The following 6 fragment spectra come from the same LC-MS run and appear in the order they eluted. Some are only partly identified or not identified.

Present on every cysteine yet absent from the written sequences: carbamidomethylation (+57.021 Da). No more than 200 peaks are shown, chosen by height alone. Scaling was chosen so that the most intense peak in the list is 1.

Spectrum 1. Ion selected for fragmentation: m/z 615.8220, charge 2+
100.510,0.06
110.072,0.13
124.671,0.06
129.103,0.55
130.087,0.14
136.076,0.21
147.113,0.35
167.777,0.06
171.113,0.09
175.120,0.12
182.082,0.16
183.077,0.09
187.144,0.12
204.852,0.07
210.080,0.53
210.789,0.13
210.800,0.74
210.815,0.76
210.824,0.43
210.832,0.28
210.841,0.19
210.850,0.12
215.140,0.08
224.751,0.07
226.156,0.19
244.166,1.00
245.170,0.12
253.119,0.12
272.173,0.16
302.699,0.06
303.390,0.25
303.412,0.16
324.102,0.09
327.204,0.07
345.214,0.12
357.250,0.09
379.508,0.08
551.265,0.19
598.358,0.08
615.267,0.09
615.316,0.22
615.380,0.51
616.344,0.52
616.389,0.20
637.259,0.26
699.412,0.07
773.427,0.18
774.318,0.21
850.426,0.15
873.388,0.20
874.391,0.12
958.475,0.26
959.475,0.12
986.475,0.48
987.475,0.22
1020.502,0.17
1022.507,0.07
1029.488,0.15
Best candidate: YRDSDHVLPK as its M+1 isotope 99%
Modifications: none | Monoisotopic mass: 1228.6200 Da
Annotation: 244.17 y2, 129.10 y1-H2O, 986.48 b8, 147.11 y1, 958.48 a8, 637.26 b5, 615.32 p²⁺, 987.48 b8+i, 136.08 imm Y, 774.32 b6, 873.39 b7, 226.16 y2-H2O, 130.09 y1-NH3, 110.07 imm H, 959.48 a8+i, 874.39 b7+i, 245.17 y2+i, 357.25 y3

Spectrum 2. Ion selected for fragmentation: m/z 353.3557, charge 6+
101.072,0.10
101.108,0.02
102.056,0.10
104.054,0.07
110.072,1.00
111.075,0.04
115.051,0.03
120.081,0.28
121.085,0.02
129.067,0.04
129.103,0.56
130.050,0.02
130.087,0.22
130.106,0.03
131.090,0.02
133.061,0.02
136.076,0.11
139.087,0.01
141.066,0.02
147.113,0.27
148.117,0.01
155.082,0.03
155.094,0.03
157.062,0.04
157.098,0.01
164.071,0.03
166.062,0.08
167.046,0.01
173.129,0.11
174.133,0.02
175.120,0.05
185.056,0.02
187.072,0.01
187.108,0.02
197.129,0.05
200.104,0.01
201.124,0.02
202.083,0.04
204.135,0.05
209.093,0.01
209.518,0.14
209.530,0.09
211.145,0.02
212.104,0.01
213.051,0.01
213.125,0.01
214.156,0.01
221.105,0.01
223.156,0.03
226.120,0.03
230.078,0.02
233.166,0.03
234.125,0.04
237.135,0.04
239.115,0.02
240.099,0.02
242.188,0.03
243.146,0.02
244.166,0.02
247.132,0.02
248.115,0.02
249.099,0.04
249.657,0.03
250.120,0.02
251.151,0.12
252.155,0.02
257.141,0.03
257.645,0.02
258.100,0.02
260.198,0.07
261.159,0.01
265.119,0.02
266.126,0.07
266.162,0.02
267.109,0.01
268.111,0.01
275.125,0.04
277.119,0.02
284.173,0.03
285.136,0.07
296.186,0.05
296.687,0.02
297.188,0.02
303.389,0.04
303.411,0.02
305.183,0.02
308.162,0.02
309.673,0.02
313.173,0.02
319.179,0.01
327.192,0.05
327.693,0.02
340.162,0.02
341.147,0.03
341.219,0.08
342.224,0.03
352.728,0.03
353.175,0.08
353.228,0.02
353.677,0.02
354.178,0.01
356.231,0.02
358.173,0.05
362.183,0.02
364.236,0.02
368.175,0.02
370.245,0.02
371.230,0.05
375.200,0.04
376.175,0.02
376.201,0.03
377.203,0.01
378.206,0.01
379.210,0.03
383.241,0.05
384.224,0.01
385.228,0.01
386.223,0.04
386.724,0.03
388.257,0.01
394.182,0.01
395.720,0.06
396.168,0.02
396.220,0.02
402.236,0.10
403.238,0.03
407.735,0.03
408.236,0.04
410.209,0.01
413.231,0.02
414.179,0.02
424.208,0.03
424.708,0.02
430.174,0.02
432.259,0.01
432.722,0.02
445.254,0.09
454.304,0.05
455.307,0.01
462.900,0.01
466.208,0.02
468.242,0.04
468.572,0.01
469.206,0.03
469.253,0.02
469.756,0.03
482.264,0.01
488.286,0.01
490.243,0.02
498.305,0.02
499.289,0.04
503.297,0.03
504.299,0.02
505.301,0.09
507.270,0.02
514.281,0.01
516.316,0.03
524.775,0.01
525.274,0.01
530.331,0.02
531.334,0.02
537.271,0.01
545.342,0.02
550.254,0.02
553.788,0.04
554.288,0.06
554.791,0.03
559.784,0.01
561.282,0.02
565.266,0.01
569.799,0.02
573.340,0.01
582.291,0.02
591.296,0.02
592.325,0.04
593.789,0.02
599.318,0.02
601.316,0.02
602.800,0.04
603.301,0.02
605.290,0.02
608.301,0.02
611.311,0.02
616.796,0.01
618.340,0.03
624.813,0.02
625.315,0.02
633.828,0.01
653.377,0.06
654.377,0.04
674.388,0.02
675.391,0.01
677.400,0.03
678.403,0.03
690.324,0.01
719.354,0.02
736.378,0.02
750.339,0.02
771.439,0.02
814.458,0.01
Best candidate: LKNDQIHQAEFHHQQIK as its M+1 isotope 98%
Modifications: none | Monoisotopic mass: 2113.0817 Da
Annotation: 110.07 imm H, 129.10 y1-H2O, 120.08 imm F, 147.11 y1, 130.09 y1-NH3, 102.06 imm E, 101.07 imm Q, 260.20 y2, 653.38 y5, 395.72 y6²⁺, 371.23 y3-NH3, 358.17 KND internal, 327.19 y5²⁺, 499.29 y4-NH3, 111.08 imm H+i, 654.38 y5+i, 468.24 y11³⁺, 130.11 y1-H2O+i, 379.21 QIH internal, 242.19 b2, 469.76 y7²⁺+i, 516.32 y4, 582.29 b5-NH3, 469.25 y7²⁺, 356.23 b3, 414.18 EFH internal, 121.09 imm F+i, 327.69 y5²⁺+i, 498.31 y4-H2O, 101.11 imm K, 396.22 y6²⁺+i, 466.21 HQAE internal, 599.32 b5, 624.81 y10-NH3²⁺, 313.17 y7³⁺, 396.17 EFH-H2O internal, 625.32 y10-NH3²⁺+i, 550.25 FHHQ internal, 370.25 y3-H2O, 507.27 QIHQ internal, 131.09 y1-NH3+i, 148.12 y1+i, 388.26 y3, 468.57 y11³⁺+i, 394.18 HQQ internal

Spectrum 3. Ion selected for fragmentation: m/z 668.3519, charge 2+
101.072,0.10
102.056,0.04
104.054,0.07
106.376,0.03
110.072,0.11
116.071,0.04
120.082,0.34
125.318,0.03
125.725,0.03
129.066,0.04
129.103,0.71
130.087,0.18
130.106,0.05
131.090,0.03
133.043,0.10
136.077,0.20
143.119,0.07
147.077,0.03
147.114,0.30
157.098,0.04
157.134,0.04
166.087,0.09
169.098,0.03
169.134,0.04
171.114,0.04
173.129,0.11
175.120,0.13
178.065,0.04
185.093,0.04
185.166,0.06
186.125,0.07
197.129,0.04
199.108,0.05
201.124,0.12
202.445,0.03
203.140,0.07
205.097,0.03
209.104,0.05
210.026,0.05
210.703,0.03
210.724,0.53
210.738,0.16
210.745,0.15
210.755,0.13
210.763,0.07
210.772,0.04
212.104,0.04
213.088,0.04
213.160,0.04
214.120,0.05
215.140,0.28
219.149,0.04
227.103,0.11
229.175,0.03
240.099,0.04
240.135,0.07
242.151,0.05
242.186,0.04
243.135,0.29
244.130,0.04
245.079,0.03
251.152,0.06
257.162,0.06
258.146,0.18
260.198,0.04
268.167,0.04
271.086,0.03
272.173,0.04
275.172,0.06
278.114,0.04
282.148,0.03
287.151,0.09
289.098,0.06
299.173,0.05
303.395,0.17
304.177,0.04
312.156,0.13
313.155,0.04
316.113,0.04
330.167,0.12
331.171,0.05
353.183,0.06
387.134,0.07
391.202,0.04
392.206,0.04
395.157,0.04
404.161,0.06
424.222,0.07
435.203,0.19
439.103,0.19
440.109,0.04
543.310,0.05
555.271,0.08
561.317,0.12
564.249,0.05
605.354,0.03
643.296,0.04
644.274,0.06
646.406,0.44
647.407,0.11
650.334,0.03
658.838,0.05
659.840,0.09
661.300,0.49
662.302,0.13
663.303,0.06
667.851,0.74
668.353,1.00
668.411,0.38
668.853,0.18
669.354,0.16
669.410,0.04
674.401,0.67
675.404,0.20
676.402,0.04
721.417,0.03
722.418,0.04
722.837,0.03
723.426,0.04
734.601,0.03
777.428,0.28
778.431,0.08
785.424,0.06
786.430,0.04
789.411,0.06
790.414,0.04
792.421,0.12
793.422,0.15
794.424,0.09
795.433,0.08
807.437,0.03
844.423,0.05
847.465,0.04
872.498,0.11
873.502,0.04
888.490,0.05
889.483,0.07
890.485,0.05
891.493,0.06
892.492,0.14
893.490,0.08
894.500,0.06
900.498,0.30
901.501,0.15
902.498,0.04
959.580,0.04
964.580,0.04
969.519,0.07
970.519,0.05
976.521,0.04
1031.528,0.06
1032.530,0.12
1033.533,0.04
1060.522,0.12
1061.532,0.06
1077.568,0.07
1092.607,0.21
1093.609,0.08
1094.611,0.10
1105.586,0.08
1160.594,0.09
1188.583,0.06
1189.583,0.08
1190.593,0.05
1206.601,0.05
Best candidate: FRGLSIPECQK as its M+1 isotope 99%
Modifications: only the fixed ones | Monoisotopic mass: 1333.6813 Da
Annotation: 668.35 p²⁺+i, 667.85 p²⁺, 129.10 y1-H2O, 674.40 b6, 661.30 y5, 646.41 a6, 120.08 imm F, 900.50 b8, 147.11 y1, 675.40 b6+i, 435.20 y3, 130.09 y1-NH3, 258.15 y2-NH3, 668.85 p²⁺+2i, 669.35 p²⁺+3i, 901.50 b8+i, 662.30 y5+i, 561.32 b5, 1032.53 a9, 1060.52 b9, 647.41 a6+i, 872.50 a8, 101.07 imm Q, 133.04 imm C(cam), 287.15 b2-NH3, 1160.59 a10, 1189.58 b10+i, 387.13 PEC internal, 257.16 y2-H2O, 644.27 y5-NH3, 1188.58 b10, 1031.53 y9, 663.30 y5+2i, 1061.53 b9+i, 275.17 y2, 564.25 y4, 543.31 b5-H2O, 130.11 y1-H2O+i, 1190.59 b10+2i, 902.50 b8+2i, 873.50 a8+i, 102.06 imm E, 304.18 b2, 643.30 y5-H2O, 676.40 b6+2i, 1033.53 a9+i, 131.09 y1-NH3+i

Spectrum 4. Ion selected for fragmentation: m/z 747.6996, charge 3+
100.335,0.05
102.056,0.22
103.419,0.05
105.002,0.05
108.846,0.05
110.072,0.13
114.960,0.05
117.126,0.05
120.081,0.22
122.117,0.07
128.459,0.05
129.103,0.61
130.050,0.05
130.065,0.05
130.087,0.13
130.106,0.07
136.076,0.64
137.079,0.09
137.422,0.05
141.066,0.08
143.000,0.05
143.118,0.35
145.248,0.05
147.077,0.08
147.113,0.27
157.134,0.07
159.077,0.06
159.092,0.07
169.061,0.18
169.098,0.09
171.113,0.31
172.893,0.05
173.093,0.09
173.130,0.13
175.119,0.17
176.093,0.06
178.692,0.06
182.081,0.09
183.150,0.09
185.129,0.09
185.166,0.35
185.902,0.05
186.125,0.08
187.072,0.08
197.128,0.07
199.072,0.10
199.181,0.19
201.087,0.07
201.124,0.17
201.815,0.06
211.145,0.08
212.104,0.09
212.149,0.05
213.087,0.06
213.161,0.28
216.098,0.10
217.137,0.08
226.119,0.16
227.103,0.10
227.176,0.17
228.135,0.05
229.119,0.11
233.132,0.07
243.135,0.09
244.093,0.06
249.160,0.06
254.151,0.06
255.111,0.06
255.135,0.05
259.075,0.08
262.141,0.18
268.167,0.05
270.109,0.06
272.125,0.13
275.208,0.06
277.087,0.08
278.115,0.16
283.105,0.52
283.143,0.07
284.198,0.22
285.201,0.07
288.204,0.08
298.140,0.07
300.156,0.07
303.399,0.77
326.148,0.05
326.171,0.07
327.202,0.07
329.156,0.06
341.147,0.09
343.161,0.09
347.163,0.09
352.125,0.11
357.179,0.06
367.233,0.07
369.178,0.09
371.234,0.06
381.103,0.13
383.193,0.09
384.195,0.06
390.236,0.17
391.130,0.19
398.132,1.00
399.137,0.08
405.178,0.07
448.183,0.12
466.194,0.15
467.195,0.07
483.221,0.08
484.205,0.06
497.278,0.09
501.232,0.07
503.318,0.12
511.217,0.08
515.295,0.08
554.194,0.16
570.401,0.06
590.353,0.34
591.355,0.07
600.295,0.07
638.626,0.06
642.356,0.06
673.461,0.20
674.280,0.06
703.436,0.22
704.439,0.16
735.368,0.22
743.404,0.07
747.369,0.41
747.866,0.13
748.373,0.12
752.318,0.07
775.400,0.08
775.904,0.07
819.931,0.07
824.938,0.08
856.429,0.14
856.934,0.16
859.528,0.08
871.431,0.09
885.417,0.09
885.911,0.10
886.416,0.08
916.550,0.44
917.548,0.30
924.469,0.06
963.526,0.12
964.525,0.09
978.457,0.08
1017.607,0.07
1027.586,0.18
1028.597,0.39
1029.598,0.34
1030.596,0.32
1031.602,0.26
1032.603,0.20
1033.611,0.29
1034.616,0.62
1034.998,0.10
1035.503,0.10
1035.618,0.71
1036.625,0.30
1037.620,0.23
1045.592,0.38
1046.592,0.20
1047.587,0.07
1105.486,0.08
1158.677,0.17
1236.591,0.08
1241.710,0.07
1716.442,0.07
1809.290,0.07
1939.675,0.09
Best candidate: EGNDLYNEM[+15.9949]IEGGVISLKDK as its M+1 isotope 80%; else EGNDLYN[+0.9840]EM[+15.9949]IEGGVISLKDK 15%
A deamidated peptide is hard to tell from a heavier isotope of the unmodified one.
Annotation (first sequence): 398.13 b4-H2O, 136.08 imm Y, 129.10 y1-H2O, 283.11 b3-H2O, 916.55 y9, 747.37 p³⁺, 1028.60 y10-H2O+i, 1045.59 y10, 590.35 y5, 1029.60 y10-H2O+2i, 1030.60 y10-H2O+3i, 917.55 y9+i, 147.11 y1, 102.06 a1, 703.44 y6, 1046.59 y10+i, 391.13 NEM[+15.9949] internal, 1027.59 y10-H2O, 262.14 y2, 169.06 b2-H2O, 1158.68 y11, 390.24 y3, 554.19 YNEM[+15.9949] internal, 856.93 y15²⁺+i, 704.44 y6+i, 856.43 y15²⁺, 130.09 y1-NH3, 503.32 y4, 137.08 imm Y+i, 343.16 NDL internal, 187.07 b2, 399.14 b4-H2O+i, 511.22 b5-H2O, 859.53 y8, 591.36 y5+i, 1047.59 y10+2i, 300.16 IEG internal, 1241.71 y12-CH4SO, 327.20 GGVI internal, 674.28 b6-H2O, 159.08 a2, 244.09 EGG internal, 357.18 IEGG internal

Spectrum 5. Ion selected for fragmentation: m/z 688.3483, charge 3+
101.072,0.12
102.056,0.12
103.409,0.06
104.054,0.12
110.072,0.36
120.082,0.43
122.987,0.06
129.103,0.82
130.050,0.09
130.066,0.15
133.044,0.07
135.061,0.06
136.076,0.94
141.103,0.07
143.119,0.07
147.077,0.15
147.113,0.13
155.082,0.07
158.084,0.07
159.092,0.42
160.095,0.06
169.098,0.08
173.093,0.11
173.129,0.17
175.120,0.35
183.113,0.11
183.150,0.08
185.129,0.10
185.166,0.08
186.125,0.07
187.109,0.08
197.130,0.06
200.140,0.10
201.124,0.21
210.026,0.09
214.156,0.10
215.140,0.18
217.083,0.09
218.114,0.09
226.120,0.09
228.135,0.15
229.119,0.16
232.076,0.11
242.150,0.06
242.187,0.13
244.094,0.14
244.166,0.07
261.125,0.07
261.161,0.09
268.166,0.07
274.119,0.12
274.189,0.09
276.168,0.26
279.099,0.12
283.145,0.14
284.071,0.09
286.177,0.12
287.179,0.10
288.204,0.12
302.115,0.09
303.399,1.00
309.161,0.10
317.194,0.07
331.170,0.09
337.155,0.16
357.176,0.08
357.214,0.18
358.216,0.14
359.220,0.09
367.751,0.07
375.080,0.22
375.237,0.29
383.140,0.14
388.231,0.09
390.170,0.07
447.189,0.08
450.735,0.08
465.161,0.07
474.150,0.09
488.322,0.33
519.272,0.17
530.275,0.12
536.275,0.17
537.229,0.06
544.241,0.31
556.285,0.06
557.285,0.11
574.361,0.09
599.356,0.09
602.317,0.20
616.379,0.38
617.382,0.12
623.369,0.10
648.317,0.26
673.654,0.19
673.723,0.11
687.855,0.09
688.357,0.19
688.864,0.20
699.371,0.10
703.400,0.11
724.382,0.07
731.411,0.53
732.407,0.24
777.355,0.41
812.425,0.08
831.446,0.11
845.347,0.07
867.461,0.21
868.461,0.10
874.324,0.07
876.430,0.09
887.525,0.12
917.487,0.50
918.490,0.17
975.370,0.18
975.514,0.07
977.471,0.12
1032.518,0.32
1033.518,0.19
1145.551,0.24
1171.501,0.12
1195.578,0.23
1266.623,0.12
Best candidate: LKSGSEPPAYDWDQLVTR as its M+1 isotope 99%
Modifications: none | Monoisotopic mass: 2061.0167 Da
Annotation: 136.08 imm Y, 731.41 y6, 917.49 y7, 159.09 imm W, 616.38 y5, 175.12 y1, 488.32 y4, 1032.52 y8, 544.24 PPAYD internal, 375.24 y3, 276.17 y2, 1145.55 b11, 1195.58 y9, 867.46 b9, 602.32 b6, 1033.52 y8+i, 918.49 y7+i, 228.14 b5-H2O²⁺, 242.19 b2, 101.07 imm Q, 1266.62 y10, 617.38 y5+i, 102.06 imm E, 699.37 b7, 868.46 b9+i, 599.36 y5-NH3, 447.19 PAYD internal, 357.18 DQL internal, 450.74 y7-NH3²⁺, 160.10 imm W+i

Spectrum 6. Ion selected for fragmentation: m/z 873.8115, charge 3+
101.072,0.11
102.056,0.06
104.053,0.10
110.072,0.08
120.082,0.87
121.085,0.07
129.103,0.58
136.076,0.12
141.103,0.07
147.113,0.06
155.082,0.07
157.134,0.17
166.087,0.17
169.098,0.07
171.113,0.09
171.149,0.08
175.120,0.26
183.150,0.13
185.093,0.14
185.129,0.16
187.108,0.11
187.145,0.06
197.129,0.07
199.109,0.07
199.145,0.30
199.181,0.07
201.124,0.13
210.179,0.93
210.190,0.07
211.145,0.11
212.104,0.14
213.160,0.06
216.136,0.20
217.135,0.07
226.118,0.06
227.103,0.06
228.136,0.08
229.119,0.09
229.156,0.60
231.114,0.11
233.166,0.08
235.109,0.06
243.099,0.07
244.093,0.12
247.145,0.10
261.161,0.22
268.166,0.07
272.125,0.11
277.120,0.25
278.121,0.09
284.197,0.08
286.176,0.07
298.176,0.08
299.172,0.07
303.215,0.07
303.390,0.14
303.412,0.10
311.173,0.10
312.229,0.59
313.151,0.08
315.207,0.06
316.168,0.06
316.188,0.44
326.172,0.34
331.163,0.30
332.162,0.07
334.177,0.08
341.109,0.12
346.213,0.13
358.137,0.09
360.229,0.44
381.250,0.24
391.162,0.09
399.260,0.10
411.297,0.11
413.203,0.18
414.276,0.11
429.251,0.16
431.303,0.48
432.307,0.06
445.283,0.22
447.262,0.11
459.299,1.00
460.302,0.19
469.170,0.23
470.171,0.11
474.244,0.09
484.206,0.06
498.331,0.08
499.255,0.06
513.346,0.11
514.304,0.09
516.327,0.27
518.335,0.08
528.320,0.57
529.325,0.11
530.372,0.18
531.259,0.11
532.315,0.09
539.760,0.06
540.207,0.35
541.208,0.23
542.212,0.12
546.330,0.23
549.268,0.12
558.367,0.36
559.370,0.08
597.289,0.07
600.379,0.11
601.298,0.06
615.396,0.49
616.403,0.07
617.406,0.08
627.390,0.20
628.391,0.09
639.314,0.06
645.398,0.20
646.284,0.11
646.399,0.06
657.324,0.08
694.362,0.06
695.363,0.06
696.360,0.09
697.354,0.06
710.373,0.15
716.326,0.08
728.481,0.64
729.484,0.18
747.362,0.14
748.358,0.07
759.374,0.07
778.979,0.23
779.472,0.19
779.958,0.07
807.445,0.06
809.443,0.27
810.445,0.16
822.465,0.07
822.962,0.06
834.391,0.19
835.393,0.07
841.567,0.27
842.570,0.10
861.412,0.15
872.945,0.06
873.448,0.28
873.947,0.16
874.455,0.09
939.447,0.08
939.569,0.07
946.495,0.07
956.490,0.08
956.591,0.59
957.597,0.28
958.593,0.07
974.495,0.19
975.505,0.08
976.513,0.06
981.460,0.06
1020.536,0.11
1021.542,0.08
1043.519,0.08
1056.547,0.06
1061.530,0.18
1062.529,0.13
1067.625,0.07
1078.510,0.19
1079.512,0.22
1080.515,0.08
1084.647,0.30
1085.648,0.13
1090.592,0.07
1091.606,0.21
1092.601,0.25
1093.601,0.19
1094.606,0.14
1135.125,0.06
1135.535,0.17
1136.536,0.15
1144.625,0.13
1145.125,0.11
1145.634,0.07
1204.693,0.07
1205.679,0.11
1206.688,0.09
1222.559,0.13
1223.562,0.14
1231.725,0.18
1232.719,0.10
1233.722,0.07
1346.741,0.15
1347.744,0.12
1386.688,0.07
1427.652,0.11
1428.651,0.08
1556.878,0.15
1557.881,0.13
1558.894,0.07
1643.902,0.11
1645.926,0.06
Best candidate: SKDPAGTGFISPLDFQDIIVNVKR as its M+2 isotope 99%
Modifications: none | Monoisotopic mass: 2616.3912 Da
Annotation: 120.08 imm F, 728.48 y6, 956.59 y8, 615.40 y5, 326.17 PLD internal, 1084.65 y9, 331.16 b3, 957.60 y8+i, 841.57 y7, 516.33 y4, 175.12 y1, 216.14 b2, 974.50 b10, 729.48 y6+i, 1061.53 b11, 413.20 SPLD internal, 1231.73 y10, 166.09 b3²⁺, 1346.74 y11, 861.41 b9, 1556.88 y13, 1085.65 y9+i, 1062.53 b11+i, 1557.88 y13+i, 1347.74 y11+i, 101.07 imm Q, 1643.90 y14, 531.26 PAGTGF internal, 1232.72 y10+i, 842.57 y7+i, 391.16 DFQ internal, 657.32 b7, 956.49 b10-H2O, 313.15 b3-H2O, 298.18 ISP internal, 1043.52 b11-H2O, 975.51 b10+i, 716.33 PLDFQD internal, 617.41 y5+2i, 1233.72 y10+2i, 616.40 y5+i, 1386.69 b14, 958.59 y8+2i, 822.47 y14²⁺, 939.57 y8-NH3, 1067.63 y9-NH3, 1558.89 y13+2i, 199.11 b2-NH3, 303.22 y2, 121.09 imm F+i, 601.30 PLDFQ internal, 822.96 y14²⁺+i, 639.31 b7-H2O, 226.12 PAG internal, 499.26 b5, 976.51 b10+2i, 1135.13 y21-H2O²⁺

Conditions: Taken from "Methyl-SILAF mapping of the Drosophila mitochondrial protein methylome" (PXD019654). organism=Drosophila melanogaster. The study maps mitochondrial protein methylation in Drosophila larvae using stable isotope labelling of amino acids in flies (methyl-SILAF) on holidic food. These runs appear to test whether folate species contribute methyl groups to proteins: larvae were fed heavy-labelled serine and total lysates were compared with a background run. Larvae grown on holidic food with light or isotope-labelled serine; total larval proteins reduced, alkylated, trypsin-digested, desalted on C18; LC-MS/MS on Q Exactive HF. The proteins were cleaved with trypsin. Precursor fragmentation: HCD.